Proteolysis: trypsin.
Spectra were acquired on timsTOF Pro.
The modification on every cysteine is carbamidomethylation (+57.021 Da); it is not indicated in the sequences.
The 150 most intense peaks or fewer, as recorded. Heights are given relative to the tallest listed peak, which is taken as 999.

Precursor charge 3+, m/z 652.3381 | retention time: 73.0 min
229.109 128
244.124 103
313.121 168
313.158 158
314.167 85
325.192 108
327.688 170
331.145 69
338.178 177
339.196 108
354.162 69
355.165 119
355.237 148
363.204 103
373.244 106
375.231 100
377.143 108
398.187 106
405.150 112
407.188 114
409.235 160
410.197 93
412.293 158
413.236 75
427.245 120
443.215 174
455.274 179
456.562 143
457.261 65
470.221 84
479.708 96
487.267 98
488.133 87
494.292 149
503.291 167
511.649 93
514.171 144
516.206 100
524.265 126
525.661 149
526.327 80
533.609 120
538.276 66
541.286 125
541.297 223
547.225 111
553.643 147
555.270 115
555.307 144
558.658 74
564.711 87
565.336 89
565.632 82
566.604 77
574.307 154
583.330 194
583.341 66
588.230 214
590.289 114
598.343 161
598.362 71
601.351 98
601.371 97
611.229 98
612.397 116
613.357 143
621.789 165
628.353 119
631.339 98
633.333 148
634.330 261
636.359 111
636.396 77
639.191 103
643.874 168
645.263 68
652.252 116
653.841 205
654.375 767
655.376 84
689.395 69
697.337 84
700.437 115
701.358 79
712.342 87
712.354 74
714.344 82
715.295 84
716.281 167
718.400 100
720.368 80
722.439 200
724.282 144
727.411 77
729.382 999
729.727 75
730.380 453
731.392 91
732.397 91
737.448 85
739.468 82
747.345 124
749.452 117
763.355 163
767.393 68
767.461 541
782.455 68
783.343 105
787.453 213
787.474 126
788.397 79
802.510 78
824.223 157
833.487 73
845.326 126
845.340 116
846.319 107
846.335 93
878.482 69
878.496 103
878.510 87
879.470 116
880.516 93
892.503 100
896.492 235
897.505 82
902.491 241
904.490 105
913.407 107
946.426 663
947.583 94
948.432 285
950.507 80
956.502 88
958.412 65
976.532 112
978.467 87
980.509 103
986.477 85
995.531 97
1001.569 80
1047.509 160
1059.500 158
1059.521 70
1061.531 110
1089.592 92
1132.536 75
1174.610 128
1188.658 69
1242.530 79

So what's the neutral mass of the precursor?
1953.992 Da, i.e. (m/z − 1.00728) × 3.

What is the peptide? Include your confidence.
QVLAELLELGCPEQSLR - confident

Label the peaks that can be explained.
375.231 y3, 503.291 y4, 729.382 y6, 946.426 y8, 1059.521 y9, 541.297 b5, 654.375 b6, 767.461 b7, 896.492 b8, 712.354 y6-NH3, 524.265 b5-NH3, 636.359 b6-H2O, 749.452 b7-H2O, 878.496 b8-H2O, 879.470 b8-NH3, 739.468 a7, 314.167 internal LAE, 413.236 internal VLAE, 555.270 internal PEQSL, 655.376 b6 13C, 730.380 y6 13C

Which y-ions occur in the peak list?
y3, y4, y6, y8 and y9.

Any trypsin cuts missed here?
Count: 0.

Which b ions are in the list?
b5, b6, b7 and b8.

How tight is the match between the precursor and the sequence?
A theoretical m/z of 652.3471 puts the error at -13.7 ppm.